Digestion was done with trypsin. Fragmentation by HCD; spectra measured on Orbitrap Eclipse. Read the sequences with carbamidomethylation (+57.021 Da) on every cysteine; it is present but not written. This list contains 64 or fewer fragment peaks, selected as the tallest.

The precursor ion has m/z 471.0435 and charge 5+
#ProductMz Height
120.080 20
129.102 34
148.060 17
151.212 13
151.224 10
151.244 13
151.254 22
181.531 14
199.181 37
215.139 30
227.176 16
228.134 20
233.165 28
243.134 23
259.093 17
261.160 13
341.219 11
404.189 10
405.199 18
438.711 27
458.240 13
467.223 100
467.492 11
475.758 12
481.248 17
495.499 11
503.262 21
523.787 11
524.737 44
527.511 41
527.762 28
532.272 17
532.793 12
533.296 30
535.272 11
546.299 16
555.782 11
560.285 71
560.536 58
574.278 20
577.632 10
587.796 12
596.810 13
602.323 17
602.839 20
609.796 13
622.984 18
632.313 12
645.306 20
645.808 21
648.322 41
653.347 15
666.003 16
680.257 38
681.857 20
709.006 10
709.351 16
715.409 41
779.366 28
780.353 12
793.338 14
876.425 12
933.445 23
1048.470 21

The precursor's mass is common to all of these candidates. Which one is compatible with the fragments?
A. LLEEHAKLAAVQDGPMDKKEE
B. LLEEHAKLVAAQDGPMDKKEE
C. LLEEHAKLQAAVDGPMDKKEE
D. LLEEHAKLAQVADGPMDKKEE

Candidate C: LLEEHAKLQAAVDGPMDKKEE. Per candidate, the matched b and y ions number 15 for A, 15 for B, 19 for C and 16 for D.

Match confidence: 0.99
Ion assignments:
y1: 148.06
a2: 199.18
b2: 227.18
y2-18: 259.09
y3: 405.20
y7^2: 438.71
y8^2: 467.22
y9^2: 524.74
y4: 533.30
y10^2: 574.28
b11^2: 602.84
y11^2: 609.80
y17^3: 622.98
y12^2: 645.31
y12^2+i: 645.81
y5: 648.32
y18^3: 666.00
y19^3: 709.01
y6: 779.37
y7: 876.43
y8: 933.45
y9: 1048.47